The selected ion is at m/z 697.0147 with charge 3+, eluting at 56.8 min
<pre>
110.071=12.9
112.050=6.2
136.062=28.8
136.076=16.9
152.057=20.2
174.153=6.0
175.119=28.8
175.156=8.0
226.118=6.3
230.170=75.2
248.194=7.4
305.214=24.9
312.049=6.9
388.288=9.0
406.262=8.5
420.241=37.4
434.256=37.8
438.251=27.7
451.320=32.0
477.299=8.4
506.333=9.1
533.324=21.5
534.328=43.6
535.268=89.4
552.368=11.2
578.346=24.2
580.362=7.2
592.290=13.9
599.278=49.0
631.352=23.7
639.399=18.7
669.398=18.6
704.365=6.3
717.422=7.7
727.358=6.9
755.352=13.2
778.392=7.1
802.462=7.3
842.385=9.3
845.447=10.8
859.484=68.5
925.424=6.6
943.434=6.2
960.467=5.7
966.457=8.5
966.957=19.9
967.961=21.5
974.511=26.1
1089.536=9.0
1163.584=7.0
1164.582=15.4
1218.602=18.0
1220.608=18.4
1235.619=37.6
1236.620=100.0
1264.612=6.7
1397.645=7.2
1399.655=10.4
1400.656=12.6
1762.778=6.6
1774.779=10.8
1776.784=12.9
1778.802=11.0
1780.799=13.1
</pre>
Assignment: (tmtpro)-DDGYSTK(tmtpro)DSYSSR
Reliability: 99%
Modified residues: a TMTpro tag on the N-terminus and a TMTpro tag on K7
Elemental formula: C76[13C]14H139N19[15N]4O33
Calculated monoisotopic mass: 2088.0257 Da
Mass error: -1.6 ppm
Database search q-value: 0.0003
Observed mass: 2088.022 Da
Stretches of unproven order: K7-D8, S9-S12
Assignments: 175.12 [y1], 599.28 [y5], 420.24 [b1], 535.27 [b2], 592.29 [b3], 755.35 [b4], 842.39 [b5], 943.43 [b6], 925.42 [b6-H2O], 727.36 [a4], 136.08 [immonium Y], 305.21 [whole tag]

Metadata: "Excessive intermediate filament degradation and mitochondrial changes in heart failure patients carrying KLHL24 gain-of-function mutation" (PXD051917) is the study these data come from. Organism of origin: Homo sapiens. The enzyme used for digestion was trypsin. The measurements used Orbitrap Exploris 480 as the mass spectrometer and HCD for fragmentation.